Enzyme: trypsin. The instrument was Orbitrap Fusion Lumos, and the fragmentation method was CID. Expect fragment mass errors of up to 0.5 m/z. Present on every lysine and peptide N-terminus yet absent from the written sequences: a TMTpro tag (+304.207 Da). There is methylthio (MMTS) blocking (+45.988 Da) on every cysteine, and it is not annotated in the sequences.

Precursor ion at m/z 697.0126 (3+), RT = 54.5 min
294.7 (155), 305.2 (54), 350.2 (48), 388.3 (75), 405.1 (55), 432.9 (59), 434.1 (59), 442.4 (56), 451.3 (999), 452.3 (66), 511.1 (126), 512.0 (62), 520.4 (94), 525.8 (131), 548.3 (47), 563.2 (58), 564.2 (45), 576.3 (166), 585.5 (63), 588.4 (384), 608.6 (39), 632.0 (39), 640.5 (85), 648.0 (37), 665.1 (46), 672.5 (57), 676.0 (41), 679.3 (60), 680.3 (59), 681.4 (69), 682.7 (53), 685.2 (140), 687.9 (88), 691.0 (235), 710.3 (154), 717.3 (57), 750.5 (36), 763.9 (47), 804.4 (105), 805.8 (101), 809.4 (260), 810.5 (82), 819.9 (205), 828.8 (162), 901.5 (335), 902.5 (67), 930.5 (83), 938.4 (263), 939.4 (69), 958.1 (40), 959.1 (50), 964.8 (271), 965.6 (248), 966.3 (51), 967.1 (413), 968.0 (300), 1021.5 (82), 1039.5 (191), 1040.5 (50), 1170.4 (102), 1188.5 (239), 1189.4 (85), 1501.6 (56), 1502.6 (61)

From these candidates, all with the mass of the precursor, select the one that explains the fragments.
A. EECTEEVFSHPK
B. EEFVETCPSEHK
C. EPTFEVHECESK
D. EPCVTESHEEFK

It is B, EEFVETCPSEHK. Counting the matched b and y ions gives 9 for A, 20 for B, 5 for C and 6 for D.

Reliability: confident
Peak labels: y1+ at 451.3; y2+ at 588.4; y5+ at 901.5; b5+ at 938.4; b4+ at 809.4; b7+ at 1188.5; prec-H2O+++ at 691.0; b11++ at 819.9; b6+ at 1039.5; y7++ at 576.3; y11++ at 828.8; y2++ at 294.7; b3+ at 710.3; y6++ at 525.8; y4+ at 804.4; b7-H2O+ at 1170.4; b6++ at 520.4; y8++ at 640.5; b7+ M+1 at 1189.4; b6-H2O+ at 1021.5; b4+ M+1 at 810.5; y9-H2O++ at 681.4; b5+ M+1 at 939.4; y5+ M+1 at 902.5; y1+ M+1 at 452.3; b10+ M+1 at 1502.6; b2+ at 563.2; y3+ at 717.3; b10+ at 1501.6; b6+ M+1 at 1040.5; y10++ at 763.9; y8-H2O++ at 632.0